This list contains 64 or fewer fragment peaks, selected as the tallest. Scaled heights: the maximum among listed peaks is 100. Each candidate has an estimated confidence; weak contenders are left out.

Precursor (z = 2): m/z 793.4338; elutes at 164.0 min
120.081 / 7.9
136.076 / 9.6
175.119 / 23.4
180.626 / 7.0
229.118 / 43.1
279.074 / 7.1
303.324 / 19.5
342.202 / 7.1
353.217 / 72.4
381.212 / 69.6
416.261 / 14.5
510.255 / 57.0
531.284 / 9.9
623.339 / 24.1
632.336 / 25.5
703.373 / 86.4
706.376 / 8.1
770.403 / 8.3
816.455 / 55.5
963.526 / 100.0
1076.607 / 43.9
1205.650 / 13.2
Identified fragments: 175.12 [y1+ +R], 416.26 [y4+ +VAA], 531.28 [y5+ +D], 632.34 [y6+ +T], 703.37 [y7+ +A], 816.46 [y8+ +I], 963.53 [y9+ +F], 1076.61 [y10+ +I], 1205.65 [y11+ +E], 381.21 [b4+], 510.26 [b5+ +E], 623.34 [b6+ +I], 770.40 [b7+ +F], 353.22 [a4+], 229.12 [int VE], 342.20 [int LVE], 120.08 [imm. F]
Candidate: (-17.03)-QGLVEIFIATDVAAR
Posterior probability: 0.99
Lower-ranked matches: none
Molecular formula: C72H116N18O22; Calculated mass: 1584.8512 Da; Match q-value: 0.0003; Order taken from the database: Q1-V4, V12-A14

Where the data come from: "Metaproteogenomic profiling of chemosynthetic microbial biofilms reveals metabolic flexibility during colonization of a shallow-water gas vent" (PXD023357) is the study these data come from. The sample: organism: microbial mat metagenome (Epsilon- and Gammaproteobacteria); material: filamentous microbial biofilm; setting: shallow-water marine gas vent, about 3 m depth; extract: total protein, Laemmli buffer and urea, in-gel trypsin digest; method: label-free nanoLC-MS/MS, C18, Q Exactive HF, data-dependent acquisition. Proteins were proteolysed with trypsin.